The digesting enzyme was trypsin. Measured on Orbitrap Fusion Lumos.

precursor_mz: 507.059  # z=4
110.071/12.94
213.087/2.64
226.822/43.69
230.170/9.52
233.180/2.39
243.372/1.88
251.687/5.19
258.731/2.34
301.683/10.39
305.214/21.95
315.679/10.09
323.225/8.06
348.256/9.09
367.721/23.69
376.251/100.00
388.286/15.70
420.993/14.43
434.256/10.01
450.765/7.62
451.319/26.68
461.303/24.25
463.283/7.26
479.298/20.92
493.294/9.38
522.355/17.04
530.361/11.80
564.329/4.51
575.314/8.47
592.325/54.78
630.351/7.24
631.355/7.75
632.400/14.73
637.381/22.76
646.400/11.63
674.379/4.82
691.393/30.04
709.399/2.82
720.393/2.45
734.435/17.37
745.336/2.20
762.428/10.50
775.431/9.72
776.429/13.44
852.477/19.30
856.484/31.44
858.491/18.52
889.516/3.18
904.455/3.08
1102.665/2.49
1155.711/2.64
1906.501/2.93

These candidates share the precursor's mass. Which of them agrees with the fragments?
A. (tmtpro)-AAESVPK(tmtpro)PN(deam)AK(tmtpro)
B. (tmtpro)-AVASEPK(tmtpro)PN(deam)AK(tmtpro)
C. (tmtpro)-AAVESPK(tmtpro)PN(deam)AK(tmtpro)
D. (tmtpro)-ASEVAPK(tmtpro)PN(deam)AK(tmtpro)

D, sequence (tmtpro)-ASEVAPK(tmtpro)PN(deam)AK(tmtpro). How many b and y ions match? 9 for A, 9 for B, 9 for C and 12 for D.

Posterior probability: 99%
Assigned peaks:
213.09	int PN(deam)
305.21	whole tag
348.26	a(1)
367.72	y(4)^2
376.25	b(1)
451.32	y(1)
463.28	b(2)
522.36	y(2)
530.36	int PK(tmtpro)
564.33	a(3)
592.33	b(3)
632.40	y(6)^2
637.38	y(3)
646.40	b(7)^2
691.39	b(4)
734.44	y(4)
762.43	b(5)